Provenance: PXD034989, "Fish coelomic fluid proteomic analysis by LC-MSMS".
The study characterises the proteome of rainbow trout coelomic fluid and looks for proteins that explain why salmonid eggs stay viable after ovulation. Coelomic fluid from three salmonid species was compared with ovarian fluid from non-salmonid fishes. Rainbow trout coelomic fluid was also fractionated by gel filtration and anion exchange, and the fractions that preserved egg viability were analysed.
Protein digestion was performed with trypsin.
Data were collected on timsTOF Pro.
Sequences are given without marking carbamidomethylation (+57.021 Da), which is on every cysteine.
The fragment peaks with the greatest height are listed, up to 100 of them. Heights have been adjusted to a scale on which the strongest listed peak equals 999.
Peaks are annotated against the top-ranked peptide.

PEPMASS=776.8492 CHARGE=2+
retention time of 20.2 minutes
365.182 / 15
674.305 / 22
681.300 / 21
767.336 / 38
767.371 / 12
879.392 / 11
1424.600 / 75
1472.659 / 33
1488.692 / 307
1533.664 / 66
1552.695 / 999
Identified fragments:
* 365.182 = y3
* 1424.600 = y11
* 1552.695 = precursor
Suggested sequence: KPYNCNTYFAM(ox)K
P(correct): 0.60
Competing matches: anything else - 0.40